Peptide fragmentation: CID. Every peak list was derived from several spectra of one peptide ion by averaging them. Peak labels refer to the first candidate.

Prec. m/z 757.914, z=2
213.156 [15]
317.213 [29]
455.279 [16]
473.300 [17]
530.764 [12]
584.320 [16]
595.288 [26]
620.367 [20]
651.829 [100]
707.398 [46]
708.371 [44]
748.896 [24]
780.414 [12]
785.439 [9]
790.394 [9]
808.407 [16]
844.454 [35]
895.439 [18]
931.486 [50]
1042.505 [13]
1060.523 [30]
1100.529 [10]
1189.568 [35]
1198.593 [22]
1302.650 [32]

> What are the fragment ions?
* 317.21 = y3 +LGK
* 473.30 = y5 +GV
* 620.37 = y6 +F
* 707.40 = y7 +S
* 844.45 = y8 +H
* 931.49 = y9 +S
* 1060.52 = y10 +E
* 530.76 = y10++
* 1189.57 = y11 +E
* 595.29 = y11++
* 1302.65 = y12 +L
* 651.83 = y12++
* 708.37 = y13++ +I
* 213.16 = b2 +VI
* 455.28 = b4 +LE
* 584.32 = b5 +E
* 808.41 = b7 +SH
* 895.44 = b8 +S
* 1042.51 = b9 +F
* 1198.59 = b11 +GV
* 790.39 = b7-H2O
* 780.41 = a7
* 748.90 = precursor-H2O++

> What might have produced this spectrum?
VILEESHSFGVLGK
Assignment confidence: 99%

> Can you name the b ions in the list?
b2, b4, b5, b7, b8, b9 and b11.

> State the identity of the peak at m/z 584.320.
At m/z 584.320: b5, corresponding to the first 5 residues (VILEE), charge 1+.

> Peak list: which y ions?
y3, y5, y6, y7, y8, y9, y10, y11, y12 and y13.